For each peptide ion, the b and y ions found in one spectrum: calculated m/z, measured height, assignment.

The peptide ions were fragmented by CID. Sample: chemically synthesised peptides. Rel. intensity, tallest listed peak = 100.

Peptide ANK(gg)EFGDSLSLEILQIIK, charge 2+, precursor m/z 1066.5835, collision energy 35
373.281 8.0 "y3"
428.225 13.0 "b3"
501.340 23.0 "y4"
528.837 3.0 "y9^2"
538.754 2.0 "b9^2"
557.268 27.0 "b4"
614.424 34.0 "y5"
628.895 4.0 "y11^2"
638.812 1.0 "b11^2"
686.408 13.0 "y12^2"
703.333 8.0 "b12^2"
704.336 32.0 "b5"
714.919 2.0 "y13^2"
727.508 27.0 "y6"
759.875 7.0 "b13^2"
761.358 9.0 "b6"
788.453 4.0 "y14^2"
816.417 2.0 "b14^2"
856.550 42.0 "y7"
876.385 46.0 "b7"
936.989 11.0 "b16^2"
963.417 23.0 "b8"
969.634 32.0 "y8"
974.044 62.0 "y16^2"
993.531 15.0 "b17^2"
1031.065 16.0 "y17^2"
1056.666 76.0 "y9"
1076.501 16.0 "b9"
1163.533 17.0 "b10"
1169.750 29.0 "y10"
1256.782 68.0 "y11"
1276.617 17.0 "b11"
1371.809 29.0 "y12"
1405.659 23.0 "b12"
1428.831 90.0 "y13"
1518.743 32.0 "b13"
1575.899 100.0 "y14"
1631.828 14.0 "b14"
1704.942 31.0 "y15"
1759.886 9.0 "b15"
1872.970 11.0 "b16"
1986.054 1.0 "b17"

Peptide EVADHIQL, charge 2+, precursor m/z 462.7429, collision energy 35
132.102 25.0 "y1"
229.118 20.0 "b2"
260.160 60.0 "y2"
300.155 5.0 "b3"
333.166 10.0 "b6^2"
348.687 55.0 "y6^2"
373.245 10.0 "y3"
397.196 100.0 "b7^2"
398.222 30.0 "y7^2"
510.303 10.0 "y4"
625.330 30.0 "y5"
665.325 25.0 "b6"
696.367 90.0 "y6"
793.384 45.0 "b7"

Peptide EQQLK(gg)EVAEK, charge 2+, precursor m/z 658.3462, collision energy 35
258.108 31.0 "b2"
276.155 21.0 "y2"
347.193 87.0 "y3"
371.198 17.0 "b5^2"
386.167 7.0 "b3"
409.224 2.0 "y6^2"
435.719 1.0 "b6^2"
446.261 49.0 "y4"
465.766 12.0 "y7^2"
485.254 10.0 "b7^2"
499.251 13.0 "b4"
520.772 44.0 "b8^2"
529.796 19.0 "y8^2"
575.304 100.0 "y5"
585.293 19.0 "b9^2"
593.825 32.0 "y9^2"
741.389 13.0 "b5"
817.441 81.0 "y6"
870.432 12.0 "b6"
930.525 53.0 "y7"
969.500 26.0 "b7"
1040.537 24.0 "b8"
1058.584 35.0 "y8"
1169.580 47.0 "b9"
1186.643 1.0 "y9"

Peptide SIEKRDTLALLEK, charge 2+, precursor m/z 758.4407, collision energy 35
276.155 15.0 "y2"
330.166 1.0 "b3"
389.239 21.0 "y3"
415.722 1.0 "b7^2"
458.261 5.0 "b4"
472.264 3.0 "b8^2"
502.324 20.0 "y4"
507.783 14.0 "b9^2"
529.814 3.0 "y9^2"
564.325 44.0 "b10^2"
573.361 18.0 "y5"
593.861 100.0 "y10^2"
614.362 12.0 "b5"
620.867 26.0 "b11^2"
658.383 13.0 "y11^2"
685.388 79.0 "b12^2"
686.445 11.0 "y6"
714.925 14.0 "y12^2"
729.389 37.0 "b6"
787.492 17.0 "y7"
830.437 5.0 "b7"
902.519 14.0 "y8"
943.521 24.0 "b8"
1014.558 47.0 "b9"
1058.620 5.0 "y9"
1127.642 74.0 "b10"
1186.715 7.0 "y10"
1240.726 88.0 "b11"
1315.758 3.0 "y11"
1369.769 36.0 "b12"

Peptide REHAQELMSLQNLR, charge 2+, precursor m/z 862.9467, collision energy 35
286.151 11.6 "b2"
288.203 5.8 "y2"
402.246 5.8 "y3"
423.210 10.1 "b3"
432.720 20.3 "b7^2"
494.247 13.0 "b4"
498.240 8.7 "b8^2"
530.305 8.7 "y4"
541.756 7.2 "b9^2"
598.298 7.2 "b10^2"
622.306 24.6 "b5"
643.389 15.9 "y5"
651.845 1.4 "y11^2"
662.327 18.8 "b11^2"
719.349 24.6 "b12^2"
720.375 26.1 "y12^2"
730.421 29.0 "y6"
751.348 92.8 "b6"
775.891 24.6 "b13^2"
784.896 5.8 "y13^2"
864.432 2.9 "b7"
974.545 100.0 "y8"
995.473 52.2 "b8"
1082.505 15.9 "b9"
1103.588 26.1 "y9"
1195.589 37.7 "b10"
1231.646 31.9 "y10"
1302.683 37.7 "y11"
1323.647 29.0 "b11"
1437.690 15.9 "b12"
1439.742 65.2 "y12"
1550.774 34.8 "b13"
1568.785 36.2 "y13"

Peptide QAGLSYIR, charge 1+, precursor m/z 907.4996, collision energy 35
288.203 4.2 "y2"
451.266 52.1 "y3"
457.241 4.2 "b5"
538.298 38.0 "y4"
620.304 22.5 "b6"
651.382 28.2 "y5"
708.404 81.7 "y6"
733.388 100.0 "b7"
779.441 43.7 "y7"

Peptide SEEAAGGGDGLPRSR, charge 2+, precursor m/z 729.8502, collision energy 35
217.082 2.0 "b2"
262.151 2.0 "y2"
346.124 3.0 "b3"
400.722 1.0 "y7^2"
417.162 4.0 "b4"
429.233 6.0 "y8^2"
457.744 2.0 "y9^2"
486.254 4.0 "y10^2"
488.199 6.0 "b5"
515.305 8.0 "y4"
521.773 4.0 "y11^2"
545.220 2.0 "b6"
557.292 22.0 "y12^2"
602.242 3.0 "b7"
621.813 37.0 "y13^2"
628.389 2.0 "y5"
659.263 2.0 "b8"
685.410 100.0 "y6"
686.334 28.0 "y14^2"
774.290 21.0 "b9"
944.396 2.0 "b11"
971.502 2.0 "y10"
1197.549 3.0 "b13"
1284.582 3.0 "b14"

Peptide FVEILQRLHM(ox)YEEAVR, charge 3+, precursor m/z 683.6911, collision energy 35
247.144 6.0 "b2"
345.224 2.0 "y3"
376.187 7.0 "b3"
443.761 4.0 "b7^2"
457.208 2.0 "y7^2"
474.267 3.0 "y4"
489.271 7.0 "b4"
525.737 7.0 "y8^2"
568.832 7.0 "b9^2"
582.279 6.0 "y9^2"
602.355 2.0 "b5"
603.310 5.0 "y5"
642.350 13.0 "b10^2"
660.330 14.0 "y10^2"
723.882 3.0 "b11^2"
724.359 21.0 "y11^2"
730.413 1.0 "b6"
766.373 8.0 "y6"
780.901 45.0 "y12^2"
788.403 7.0 "b12^2"
837.443 31.0 "y13^2"
852.924 8.0 "b13^2"
886.515 4.0 "b7"
888.443 6.0 "b14^2"
901.965 100.0 "y14^2"
913.408 9.0 "y7"
937.977 3.0 "b15^2"
951.499 8.0 "y15^2"
999.599 6.0 "b8"
1050.467 3.0 "y8"
1136.657 1.0 "b9"